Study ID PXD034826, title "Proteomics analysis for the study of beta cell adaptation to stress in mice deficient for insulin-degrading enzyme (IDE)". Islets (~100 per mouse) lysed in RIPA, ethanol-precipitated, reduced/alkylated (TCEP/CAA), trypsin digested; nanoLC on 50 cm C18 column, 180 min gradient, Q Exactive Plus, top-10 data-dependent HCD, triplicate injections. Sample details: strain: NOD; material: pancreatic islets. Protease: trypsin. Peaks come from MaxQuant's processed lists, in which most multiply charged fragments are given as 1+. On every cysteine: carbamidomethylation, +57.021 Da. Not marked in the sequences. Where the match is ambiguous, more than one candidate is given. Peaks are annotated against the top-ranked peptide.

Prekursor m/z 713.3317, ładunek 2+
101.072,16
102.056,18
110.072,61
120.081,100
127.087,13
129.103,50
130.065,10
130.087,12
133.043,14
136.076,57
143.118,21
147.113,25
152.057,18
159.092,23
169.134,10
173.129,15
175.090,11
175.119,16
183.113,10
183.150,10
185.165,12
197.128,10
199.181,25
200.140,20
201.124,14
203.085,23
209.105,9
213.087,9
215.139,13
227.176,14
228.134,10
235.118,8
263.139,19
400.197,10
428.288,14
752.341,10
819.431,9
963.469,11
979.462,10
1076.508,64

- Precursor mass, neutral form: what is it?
  Mass (neutral) 1424.649 Da, computed as (m/z − 1.00728) × 2.

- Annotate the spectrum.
  102.056 imm(E)
120.081 imm(F)
129.103 y1-H2O+
130.087 y1-NH3+
133.043 imm(C(cam))
147.113 y1+
175.090 a2+
203.085 b2+
428.288 y4+
819.431 y7+
979.462 y8+
1076.508 y9+

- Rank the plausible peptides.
  MAFPCFDEPALK
Assignment confidence: 0.99
Other candidates: none close

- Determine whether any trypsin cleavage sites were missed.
  None were missed.

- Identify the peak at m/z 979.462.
  The peak at m/z 979.462 is assigned to y8+, which represents the last 8 residues (CFDEPALK), charge 1+.